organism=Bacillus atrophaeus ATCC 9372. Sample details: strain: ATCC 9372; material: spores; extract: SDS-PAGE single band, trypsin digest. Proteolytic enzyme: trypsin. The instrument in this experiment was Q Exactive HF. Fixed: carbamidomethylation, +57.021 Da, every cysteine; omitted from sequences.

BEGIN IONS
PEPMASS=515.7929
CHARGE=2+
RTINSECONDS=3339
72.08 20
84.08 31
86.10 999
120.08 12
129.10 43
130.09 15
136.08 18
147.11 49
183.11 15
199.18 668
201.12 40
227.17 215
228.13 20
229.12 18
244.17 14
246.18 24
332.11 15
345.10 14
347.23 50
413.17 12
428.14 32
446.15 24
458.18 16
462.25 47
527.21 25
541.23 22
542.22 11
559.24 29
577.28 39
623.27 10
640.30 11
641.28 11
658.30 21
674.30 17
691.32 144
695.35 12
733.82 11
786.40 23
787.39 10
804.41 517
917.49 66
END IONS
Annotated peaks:
ion	m/z
y1 +K	147.11
y2 +V	246.18
y3 +T	347.23
y4 +D	462.25
y5 +D	577.28
y6 +N	691.32
y7 +L	804.41
y8 +I	917.49
b2 +II	227.17
y1-H2O	129.10
y1-NH3	130.09
y6-NH3	674.30
y7-H2O	786.40
a2	199.18
int(TV-H2O)	183.11
int(TV)	201.12
int(LN)	228.13
int(DDT)	332.11
int(NDD)	345.10
int(NDDT)	446.15
int(LNDD)	458.18
imm V	72.08
imm K-NH3	84.08
imm L/I	86.10
Putative peptide: IILNDDTVK (99%)
Modified residues: none; Elemental formula: C45H79N11O16; Calculated monoisotopic mass: 1029.5706 Da; Precursor mass error: +0.6 ppm; Cleavages seen: 8 of 8; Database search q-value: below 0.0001; From protein: Spore peptidoglycan hydrolase (BATR1942_18690, A0ABN3ZFU9); Measured neutral mass: 1029.571 Da; Order not fixed by the main ion series: none